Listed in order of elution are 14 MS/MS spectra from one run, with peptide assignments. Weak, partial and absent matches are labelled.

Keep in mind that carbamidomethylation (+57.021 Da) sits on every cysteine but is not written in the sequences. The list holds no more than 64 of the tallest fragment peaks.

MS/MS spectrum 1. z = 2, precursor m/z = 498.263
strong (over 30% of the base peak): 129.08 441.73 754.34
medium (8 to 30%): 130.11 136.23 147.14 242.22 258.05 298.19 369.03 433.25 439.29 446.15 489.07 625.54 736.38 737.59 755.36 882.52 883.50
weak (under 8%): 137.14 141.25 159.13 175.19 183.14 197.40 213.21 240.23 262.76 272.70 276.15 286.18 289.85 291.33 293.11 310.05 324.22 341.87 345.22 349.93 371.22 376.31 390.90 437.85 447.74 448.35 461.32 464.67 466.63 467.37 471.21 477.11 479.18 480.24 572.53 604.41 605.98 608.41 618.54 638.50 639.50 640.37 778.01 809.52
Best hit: IKEWYEK 95%
Elemental formula: C48H70N10O13 | Theoretical neutral mass: 994.5124 Da | Protein match: Keratin, type I cytoskeletal 10 (KRT10, P13645)
Peak annotations:
| m/z | ion |
|---|---|
| 129.08 | y1-H2O |
| 136.23 | Y immonium |
| 147.14 | y1 |
| 159.13 | W immonium |
| 242.22 | b2 |
| 276.15 | y2 |
| 371.22 | b3 |
| 439.29 | y3 |
| 441.73 | y6^2 |
| 489.07 | prec-H2O^2 |
| 608.41 | y4-NH3 |
| 625.54 | y4 |
| 736.38 | y5-H2O |
| 754.34 | y5 |
| 755.36 | y5 13C |
| 882.52 | y6 |

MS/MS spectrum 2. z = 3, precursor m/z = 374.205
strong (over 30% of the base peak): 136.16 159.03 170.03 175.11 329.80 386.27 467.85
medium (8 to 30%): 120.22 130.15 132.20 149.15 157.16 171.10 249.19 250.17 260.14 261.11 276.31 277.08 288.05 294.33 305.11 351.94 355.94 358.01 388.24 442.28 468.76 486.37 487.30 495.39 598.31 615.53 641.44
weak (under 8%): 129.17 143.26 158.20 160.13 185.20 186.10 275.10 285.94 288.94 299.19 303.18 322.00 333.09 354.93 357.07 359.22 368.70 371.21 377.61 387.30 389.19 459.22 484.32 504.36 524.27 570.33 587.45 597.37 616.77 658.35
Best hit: WYLAQAGRR 98%
Elemental formula: C51H77N17O12 | Theoretical neutral mass: 1119.5938 Da
Peak annotations:
| m/z | ion |
|---|---|
| 136.16 | Y immonium |
| 157.16 | y1-H2O |
| 159.03 | W immonium |
| 175.11 | y1 |
| 294.33 | y5^2 |
| 329.80 | y6^2 |
| 386.27 | y7^2 |
| 388.24 | y3 |
| 467.85 | y8^2 |
| 587.45 | y5 |
| 658.35 | y6 |

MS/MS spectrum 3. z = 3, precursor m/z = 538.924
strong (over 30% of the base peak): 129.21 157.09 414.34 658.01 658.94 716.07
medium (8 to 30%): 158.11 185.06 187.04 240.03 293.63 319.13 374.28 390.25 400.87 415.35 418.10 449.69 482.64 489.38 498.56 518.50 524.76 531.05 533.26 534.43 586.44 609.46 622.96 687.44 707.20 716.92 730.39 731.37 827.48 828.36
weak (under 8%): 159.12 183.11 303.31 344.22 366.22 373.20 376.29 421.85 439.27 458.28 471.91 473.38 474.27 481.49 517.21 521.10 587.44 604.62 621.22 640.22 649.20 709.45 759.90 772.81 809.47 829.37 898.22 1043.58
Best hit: none found

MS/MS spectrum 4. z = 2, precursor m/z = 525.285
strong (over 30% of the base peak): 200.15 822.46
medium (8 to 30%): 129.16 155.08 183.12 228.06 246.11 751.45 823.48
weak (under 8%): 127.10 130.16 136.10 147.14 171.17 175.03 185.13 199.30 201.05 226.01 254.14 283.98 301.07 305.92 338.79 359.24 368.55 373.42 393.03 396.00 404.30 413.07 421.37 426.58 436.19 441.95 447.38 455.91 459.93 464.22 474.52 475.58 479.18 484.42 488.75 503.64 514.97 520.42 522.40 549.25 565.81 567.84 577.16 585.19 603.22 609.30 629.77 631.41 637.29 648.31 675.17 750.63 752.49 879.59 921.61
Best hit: QVAEVSFAAK 30%
Peak annotations:
| m/z | ion |
|---|---|
| 129.16 | y1-H2O |
| 147.14 | y1 |
| 200.15 | a2 |
| 228.06 | b2 |
| 436.19 | y4 |
| 751.45 | y7 |
| 752.49 | y7 13C |
| 822.46 | y8 |
| 823.48 | y8 13C |
| 921.61 | y9 |

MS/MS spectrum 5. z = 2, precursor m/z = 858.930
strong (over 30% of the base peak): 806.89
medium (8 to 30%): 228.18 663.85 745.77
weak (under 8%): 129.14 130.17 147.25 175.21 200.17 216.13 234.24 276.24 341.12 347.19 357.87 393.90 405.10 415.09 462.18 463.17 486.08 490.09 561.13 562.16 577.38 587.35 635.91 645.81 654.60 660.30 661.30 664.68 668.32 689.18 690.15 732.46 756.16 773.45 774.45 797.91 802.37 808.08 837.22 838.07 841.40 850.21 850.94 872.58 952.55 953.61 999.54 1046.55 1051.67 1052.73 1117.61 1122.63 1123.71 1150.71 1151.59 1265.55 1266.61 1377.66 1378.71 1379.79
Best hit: none found

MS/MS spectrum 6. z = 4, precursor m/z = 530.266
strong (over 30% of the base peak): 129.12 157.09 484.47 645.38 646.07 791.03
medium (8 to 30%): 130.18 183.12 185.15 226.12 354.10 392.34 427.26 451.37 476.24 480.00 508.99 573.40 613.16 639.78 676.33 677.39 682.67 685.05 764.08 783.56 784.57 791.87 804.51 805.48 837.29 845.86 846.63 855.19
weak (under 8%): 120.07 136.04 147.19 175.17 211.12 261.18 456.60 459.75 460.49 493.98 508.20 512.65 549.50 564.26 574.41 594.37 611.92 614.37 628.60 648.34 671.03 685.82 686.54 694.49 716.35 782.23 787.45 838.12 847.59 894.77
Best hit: unassigned

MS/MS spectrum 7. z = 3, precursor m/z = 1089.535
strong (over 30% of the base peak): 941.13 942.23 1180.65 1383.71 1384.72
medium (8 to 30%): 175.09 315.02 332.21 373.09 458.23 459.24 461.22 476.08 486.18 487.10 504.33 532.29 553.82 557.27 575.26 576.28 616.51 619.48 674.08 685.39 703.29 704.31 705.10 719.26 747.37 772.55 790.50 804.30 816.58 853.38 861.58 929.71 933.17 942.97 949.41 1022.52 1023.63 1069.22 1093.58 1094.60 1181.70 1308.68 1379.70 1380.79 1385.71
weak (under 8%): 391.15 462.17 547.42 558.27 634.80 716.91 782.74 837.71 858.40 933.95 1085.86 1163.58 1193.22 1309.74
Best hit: no reliable match

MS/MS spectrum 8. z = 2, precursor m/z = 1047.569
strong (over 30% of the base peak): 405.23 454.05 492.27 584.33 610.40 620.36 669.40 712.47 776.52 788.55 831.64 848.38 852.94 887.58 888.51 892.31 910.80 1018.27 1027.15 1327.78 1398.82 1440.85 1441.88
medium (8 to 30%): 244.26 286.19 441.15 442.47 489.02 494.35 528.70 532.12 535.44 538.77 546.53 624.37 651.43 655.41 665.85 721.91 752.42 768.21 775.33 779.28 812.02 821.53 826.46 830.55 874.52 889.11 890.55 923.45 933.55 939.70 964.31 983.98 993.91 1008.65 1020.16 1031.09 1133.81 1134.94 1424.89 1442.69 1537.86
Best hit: unassigned

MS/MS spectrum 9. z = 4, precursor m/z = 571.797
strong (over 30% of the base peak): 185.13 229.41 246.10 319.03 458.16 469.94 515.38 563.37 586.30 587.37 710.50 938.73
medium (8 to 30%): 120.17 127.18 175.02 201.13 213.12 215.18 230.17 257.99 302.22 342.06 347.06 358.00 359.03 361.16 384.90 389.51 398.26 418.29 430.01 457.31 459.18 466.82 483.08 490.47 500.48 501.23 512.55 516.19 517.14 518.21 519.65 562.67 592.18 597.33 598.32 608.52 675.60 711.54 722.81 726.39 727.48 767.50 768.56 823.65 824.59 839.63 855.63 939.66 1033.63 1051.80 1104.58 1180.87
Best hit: ADASGITLTSAPVPAGCALVADAR 90%
Elemental formula: C96H162N28O34S | Theoretical neutral mass: 2283.1529 Da
Peak annotations:
| m/z | ion |
|---|---|
| 175.02 | y1 |
| 246.10 | y2 |
| 257.99 | b3 |
| 361.16 | y3 |
| 466.82 | y9^2 |
| 515.38 | b6 |
| 516.19 | b6 13C |
| 598.32 | b7-H2O |

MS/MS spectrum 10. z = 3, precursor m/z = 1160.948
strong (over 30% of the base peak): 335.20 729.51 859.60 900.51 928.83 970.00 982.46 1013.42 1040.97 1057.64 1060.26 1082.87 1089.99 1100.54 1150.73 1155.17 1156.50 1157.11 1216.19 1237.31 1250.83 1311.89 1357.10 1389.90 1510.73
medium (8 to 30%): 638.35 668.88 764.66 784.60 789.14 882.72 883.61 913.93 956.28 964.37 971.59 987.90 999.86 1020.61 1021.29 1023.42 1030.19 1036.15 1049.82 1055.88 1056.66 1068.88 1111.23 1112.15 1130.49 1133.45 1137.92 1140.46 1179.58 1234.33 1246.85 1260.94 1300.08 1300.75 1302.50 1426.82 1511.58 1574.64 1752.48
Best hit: unknown

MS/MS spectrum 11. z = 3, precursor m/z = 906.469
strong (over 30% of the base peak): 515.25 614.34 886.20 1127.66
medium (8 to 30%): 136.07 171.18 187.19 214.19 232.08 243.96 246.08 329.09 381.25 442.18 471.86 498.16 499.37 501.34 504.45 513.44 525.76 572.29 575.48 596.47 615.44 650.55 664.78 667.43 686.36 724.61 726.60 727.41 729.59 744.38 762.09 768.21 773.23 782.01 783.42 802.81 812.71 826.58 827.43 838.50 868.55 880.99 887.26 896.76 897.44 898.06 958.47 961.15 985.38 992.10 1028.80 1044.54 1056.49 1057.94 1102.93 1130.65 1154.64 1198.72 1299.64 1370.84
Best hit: VVPLAEKEDDVAPYFSMVLVPGEGR 99%
Elemental formula: C123H193N29O38S | Theoretical neutral mass: 2716.3782 Da | Protein match: Precorrin-2 C(20)-methyltransferase (cobI, A0A1S1P351)
Peak annotations:
| m/z | ion |
|---|---|
| 136.07 | Y immonium |
| 171.18 | a2 |
| 232.08 | y2 |
| 381.25 | a4 |
| 515.25 | y5 |
| 596.47 | y11^2 |
| 614.34 | y6 |
| 615.44 | y6 13C |
| 726.60 | y13^2 |
| 727.41 | y7 |
| 762.09 | y14^2 |
| 826.58 | y8 |
| 827.43 | y8 13C |
| 838.50 | a8 |
| 880.99 | b16^2 |
| 1044.54 | y10 |

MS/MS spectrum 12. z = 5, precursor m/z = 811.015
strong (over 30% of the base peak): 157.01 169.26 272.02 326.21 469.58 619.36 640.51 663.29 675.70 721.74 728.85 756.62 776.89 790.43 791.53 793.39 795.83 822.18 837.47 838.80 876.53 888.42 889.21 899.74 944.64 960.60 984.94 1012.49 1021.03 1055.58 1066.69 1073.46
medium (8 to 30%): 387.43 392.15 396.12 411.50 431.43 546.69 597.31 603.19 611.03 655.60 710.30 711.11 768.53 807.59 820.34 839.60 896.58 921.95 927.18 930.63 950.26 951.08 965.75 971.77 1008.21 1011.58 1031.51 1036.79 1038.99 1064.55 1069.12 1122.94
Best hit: AIVHALNAVAAPVAFVEVESDKGHDAFLLDEPAMFSAAK 35%
Peak annotations:
| m/z | ion |
|---|---|
| 157.01 | a2 |
| 396.12 | b8^2 |
| 790.43 | b8 |
| 791.53 | b8 13C |
| 793.39 | y22^3 |
| 807.59 | prec-H2O^5 |
| 822.18 | y8 |
| 837.47 | b17^2 |
| 960.60 | b10 |
| 1031.51 | b11 |
| 1066.69 | y10 |

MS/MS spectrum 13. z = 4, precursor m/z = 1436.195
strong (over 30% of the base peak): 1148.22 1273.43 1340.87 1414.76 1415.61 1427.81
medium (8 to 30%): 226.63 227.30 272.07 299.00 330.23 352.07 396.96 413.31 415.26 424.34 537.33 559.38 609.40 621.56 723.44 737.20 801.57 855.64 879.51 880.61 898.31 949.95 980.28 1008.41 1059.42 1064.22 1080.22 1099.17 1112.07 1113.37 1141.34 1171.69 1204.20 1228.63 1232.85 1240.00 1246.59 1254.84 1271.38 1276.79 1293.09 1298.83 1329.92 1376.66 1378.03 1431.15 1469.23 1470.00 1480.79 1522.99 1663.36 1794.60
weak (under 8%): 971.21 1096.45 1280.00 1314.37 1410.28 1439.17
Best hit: unknown

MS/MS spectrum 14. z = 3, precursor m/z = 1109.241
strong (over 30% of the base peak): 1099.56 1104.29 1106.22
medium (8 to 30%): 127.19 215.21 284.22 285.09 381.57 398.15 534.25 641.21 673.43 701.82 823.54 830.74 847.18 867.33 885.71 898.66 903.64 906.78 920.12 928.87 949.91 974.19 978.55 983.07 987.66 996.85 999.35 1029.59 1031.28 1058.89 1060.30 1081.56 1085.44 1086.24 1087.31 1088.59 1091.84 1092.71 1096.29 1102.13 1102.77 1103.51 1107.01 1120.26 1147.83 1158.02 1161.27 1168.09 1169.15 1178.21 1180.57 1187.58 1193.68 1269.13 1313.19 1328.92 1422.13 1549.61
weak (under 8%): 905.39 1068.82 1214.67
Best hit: unknown

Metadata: The sample was obtained from Methylorubrum extorquens PA1. Proteins were proteolysed with trypsin. Which instrument and fragmentation? Orbitrap Fusion and HCD. Low-resolution MS/MS; allow 0.5 m/z on fragment masses.